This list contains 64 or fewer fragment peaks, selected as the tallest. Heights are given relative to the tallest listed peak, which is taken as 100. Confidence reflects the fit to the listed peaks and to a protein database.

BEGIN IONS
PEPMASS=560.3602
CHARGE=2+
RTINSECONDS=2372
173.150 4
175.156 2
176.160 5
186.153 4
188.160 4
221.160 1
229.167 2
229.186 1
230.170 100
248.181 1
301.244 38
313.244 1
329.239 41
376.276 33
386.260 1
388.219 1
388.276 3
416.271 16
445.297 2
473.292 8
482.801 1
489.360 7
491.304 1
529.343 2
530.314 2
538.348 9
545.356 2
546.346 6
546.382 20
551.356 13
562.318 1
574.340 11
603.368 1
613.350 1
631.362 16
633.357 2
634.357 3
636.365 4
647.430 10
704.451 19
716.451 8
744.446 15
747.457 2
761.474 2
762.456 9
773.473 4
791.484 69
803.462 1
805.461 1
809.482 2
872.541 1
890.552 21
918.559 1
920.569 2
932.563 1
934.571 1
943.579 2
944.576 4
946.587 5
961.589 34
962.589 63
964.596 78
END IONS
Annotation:
mz,ion
230.170,intact tag
301.244,a1
329.239,b1
376.276,y1
388.276,a2
416.271,b2
445.297,a3
473.292,b3
489.360,y2
546.346,a4
546.382,y3
551.356,precursor-H2O(2+)
574.340,b4
603.368,a5
613.350,b5-H2O
631.362,b5
647.430,y4
704.451,y5
716.451,a6
744.446,b6
773.473,y6-H2O
791.484,y6
Best candidate: (tmt)-VSGTGLK(tmt) (confidence 0.99)
Error: -0.6 ppm; Bonds covered: 6 of 6; Observed mass: 1118.706 Da; Residues whose order the peaks leave open: none

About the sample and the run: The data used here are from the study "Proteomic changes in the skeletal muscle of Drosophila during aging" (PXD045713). Organism of origin: Drosophila melanogaster. Conditions of this sample: run type: fraction series; strain: w1118; material: thorax (skeletal muscle), male; mixed conditions: age 1 week and 8 weeks; fraction: 1. The digesting enzyme was trypsin. MS2 spectra: HCD, acquired on Orbitrap Fusion.